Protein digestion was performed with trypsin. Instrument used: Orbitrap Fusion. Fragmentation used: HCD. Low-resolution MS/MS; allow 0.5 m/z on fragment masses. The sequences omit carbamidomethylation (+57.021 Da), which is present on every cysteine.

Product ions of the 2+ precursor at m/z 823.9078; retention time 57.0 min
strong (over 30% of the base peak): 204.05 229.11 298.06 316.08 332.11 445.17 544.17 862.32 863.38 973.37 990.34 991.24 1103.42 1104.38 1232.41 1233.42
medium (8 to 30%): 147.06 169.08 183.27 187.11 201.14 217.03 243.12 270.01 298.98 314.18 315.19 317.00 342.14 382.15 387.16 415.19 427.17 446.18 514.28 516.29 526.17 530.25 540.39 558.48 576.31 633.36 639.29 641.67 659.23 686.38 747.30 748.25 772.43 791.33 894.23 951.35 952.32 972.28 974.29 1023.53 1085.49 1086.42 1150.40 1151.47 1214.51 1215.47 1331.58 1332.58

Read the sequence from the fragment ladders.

The neutral mass of the precursor (m/z 823.9078, 2+) is 1645.801 Da.

Start at 19.018 (water plus a proton) and follow the y series from the C-terminus:
y1 147.06: +128.04 = K/Q
y2 204.05: +56.99 = G
y3 332.11: +128.06 = K/Q
y4 445.17: +113.06 = L/I
y5 576.31: +131.14 = M
y6 633.36: +57.05 = G
y7 747.30: +113.94 = N
y8 862.32: +115.02 = D
y9 990.34: +128.02 = K/Q
y10 1103.42: +113.08 = L/I
y11 1232.41: +128.99 = E
y12 1331.58: +99.17 = V
Last y ion to MH+: 315.23 = possibly E + W (order not shown)

With a proton (1.007) as the starting point, the b ladder from the N-terminus reads:
b? 187.11: +186.10 = possibly W, or A + D, or E + G, or S + V (order not shown)
b? 316.08: +128.97 = E
b? 415.19: +99.11 = V
b? 544.17: +128.98 = E

Combined: [186.10]EVEL(K/Q)DNGML(K/Q)G(K/Q). These steps give only the mass of each gap. L is written for L/I.

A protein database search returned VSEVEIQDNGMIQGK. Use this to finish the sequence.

The gap of 186.10 is VS, calculated 186.100.
Total: 1645.798 Da calculated, 1645.801 Da from the precursor.

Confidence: 99%
What each peak is: y10 1103.42; y9 990.34; b3 316.08; b3-H2O 298.06; y11 1232.41; y4 445.17; y9-NH3 973.37; y8 862.32; y3 332.11; y9 isotope 991.24; y10 isotope 1104.38; y2 204.05; y11 isotope 1233.42; y8 isotope 863.38; b5 544.17; b4 415.19; b2 187.11; y7 747.30; y3-H2O 314.18; y9-NH3 isotope 974.29; y4-H2O 427.17; a4 387.16; y6 633.36; b5-H2O 526.17; y7 isotope 748.25; y10-NH3 1086.42; b2-H2O 169.08; y11-NH3 1215.47; y11-H2O 1214.51; y12 1331.58; b6-H2O 639.29; y5 576.31; y1 147.06; y10-H2O 1085.49; y4 isotope 446.18